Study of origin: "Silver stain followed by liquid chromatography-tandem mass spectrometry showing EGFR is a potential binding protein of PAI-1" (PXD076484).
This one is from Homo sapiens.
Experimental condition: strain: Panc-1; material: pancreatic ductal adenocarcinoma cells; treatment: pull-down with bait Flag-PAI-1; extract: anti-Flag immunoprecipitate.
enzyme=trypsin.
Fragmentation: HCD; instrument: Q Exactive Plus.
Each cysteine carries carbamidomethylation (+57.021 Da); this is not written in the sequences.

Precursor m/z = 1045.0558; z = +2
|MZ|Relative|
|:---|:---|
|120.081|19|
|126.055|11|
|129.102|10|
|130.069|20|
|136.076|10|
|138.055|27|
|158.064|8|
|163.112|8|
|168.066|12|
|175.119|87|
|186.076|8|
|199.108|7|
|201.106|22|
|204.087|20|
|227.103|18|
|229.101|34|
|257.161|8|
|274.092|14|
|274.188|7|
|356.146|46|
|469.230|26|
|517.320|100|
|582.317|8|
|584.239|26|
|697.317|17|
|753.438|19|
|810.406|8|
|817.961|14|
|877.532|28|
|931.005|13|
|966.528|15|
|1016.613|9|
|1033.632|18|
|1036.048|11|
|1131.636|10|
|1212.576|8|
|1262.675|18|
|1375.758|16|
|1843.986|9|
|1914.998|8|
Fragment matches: 517.320 y8(2+); 175.119 y1; 356.146 internal PEE; 229.101 b2; 877.532 y7; 584.239 b5; 469.230 internal PEEI; 201.106 a2; 130.069 a1; 753.438 y12(2+); 120.081 imm(F); 1033.632 y8; 1262.675 y10-17; 227.103 internal PE; 697.317 b6; 1375.758 y11-17; 966.528 y16(2+); 817.961 y13(2+); 931.005 y15(2+); 1036.048 precursor-18(2+); 1131.636 y9-17; 1016.613 y8-17; 1843.986 y15-17; 1212.576 b10; 257.161 y2-17; 1914.998 b16; 158.064 b1; 810.406 b7; 582.317 internal PEEII; 274.188 y2; 199.108 internal PE-28
Call: [+26.0157]-MAPEEIIMDRPFLFVVR
ID confidence: 0.90
Close rivals: n/a
Modifications: an acetaldehyde adduct on the N-terminus
Calculated mass: 2088.0900 Da
Mass error: +3.4 ppm
Bond coverage: 10 of 16
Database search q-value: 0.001
Protein: Plasminogen activator inhibitor 1 (SERPINE1, P05121)
Location: 370-386
Taxon: Homo sapiens
Measured neutral mass: 2088.097 Da
Order not shown by the fragments: P3-E4, M8-D9, P11-V15